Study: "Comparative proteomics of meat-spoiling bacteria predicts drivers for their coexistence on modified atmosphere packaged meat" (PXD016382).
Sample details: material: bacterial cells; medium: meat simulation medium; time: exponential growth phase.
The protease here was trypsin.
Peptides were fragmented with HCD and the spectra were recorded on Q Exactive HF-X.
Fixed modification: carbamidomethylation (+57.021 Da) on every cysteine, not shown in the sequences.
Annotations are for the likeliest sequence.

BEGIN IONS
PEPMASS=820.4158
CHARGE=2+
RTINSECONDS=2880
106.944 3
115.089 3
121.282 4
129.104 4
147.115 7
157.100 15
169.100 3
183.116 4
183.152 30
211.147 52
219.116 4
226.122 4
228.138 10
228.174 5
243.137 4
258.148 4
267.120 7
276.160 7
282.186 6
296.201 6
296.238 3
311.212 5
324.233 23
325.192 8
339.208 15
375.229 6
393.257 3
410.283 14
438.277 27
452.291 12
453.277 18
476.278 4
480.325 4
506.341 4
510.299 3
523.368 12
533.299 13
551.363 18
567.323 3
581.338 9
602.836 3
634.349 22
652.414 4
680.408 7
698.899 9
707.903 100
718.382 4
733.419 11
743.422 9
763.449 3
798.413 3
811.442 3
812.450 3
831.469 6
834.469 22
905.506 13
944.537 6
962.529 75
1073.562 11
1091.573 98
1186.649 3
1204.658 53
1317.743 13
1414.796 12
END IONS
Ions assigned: {"147.115": "y1 +K", "718.382": "y7", "831.469": "y8 +I", "944.537": "y9 +I", "267.120": "a2"}
Interpretation: YMSDAQIITAGDNLK [90%]
Elemental formula: C70H114N18O25S | Calculated mass: 1638.7923 Da | Intensity explained: 3% | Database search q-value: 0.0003 | Protein match: DUF1798 domain-containing protein (BTBSAS_210021, A0A1D2K9D3) | Protein positions: 66-80 | Protein's organism: Brochothrix thermosphacta | Order not fixed by the main ion series: Y1-Q6, T9-L14